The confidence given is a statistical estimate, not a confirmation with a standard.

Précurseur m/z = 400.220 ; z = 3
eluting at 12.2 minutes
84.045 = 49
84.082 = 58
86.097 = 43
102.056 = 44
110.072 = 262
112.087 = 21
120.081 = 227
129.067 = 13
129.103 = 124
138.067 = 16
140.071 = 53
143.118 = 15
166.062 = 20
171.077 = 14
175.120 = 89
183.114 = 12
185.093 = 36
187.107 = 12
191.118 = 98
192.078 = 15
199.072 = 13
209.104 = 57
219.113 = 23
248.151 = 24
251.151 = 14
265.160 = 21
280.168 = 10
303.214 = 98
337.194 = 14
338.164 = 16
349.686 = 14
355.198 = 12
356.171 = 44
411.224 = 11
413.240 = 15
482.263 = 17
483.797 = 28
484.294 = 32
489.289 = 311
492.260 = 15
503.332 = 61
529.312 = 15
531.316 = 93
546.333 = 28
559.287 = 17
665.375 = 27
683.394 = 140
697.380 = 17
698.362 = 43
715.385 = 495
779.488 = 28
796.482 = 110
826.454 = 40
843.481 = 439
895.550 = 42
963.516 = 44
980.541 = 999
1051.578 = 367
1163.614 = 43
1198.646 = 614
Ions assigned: y1 +R 175.12, y4 +GRT 489.29, y6 +PE 715.39, y7 +K 843.48, y8 +H 980.54, y9 +A 1051.58, b2 +FA 219.11, b3 +H 356.17, y6-H2O 697.38, y6-NH3 698.36, y6-NH3++ 349.69, y7-NH3 826.45, y7-H2O++ 413.24, y8-NH3 963.52, y8-NH3++ 482.26, b3-H2O 338.16, a2 191.12, p 1198.65, internal AH 209.10, internal KPE 355.20, internal HKPE 492.26, imm(E-H2O) 84.05, imm(K-NH3) 84.08, imm(E) 102.06, imm(H) 110.07, imm(R-NH3) 112.09, imm(F) 120.08
Top candidate: FAHKPEGRTR
Confidence in the match: high
Close rivals: none close
Modifications: none | Formula: C52H83N19O14 | Explained intensity: 78% | From protein: Phosphatidylinositol-3,5-bisphosphate 3-phosphatase MTMR2 (MTMR2, Q13614) | Protein positions: 163-172 | Residues the ladder does not order: P5-E6, G7-T9

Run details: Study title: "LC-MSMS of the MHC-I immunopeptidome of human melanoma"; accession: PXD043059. The sample was prepared from Homo sapiens. Recorded for this sample: extract: MHC class I immunoprecipitated peptides. Was there a digestion step? No, the peptides were measured without protease treatment. Measured on orbitrap.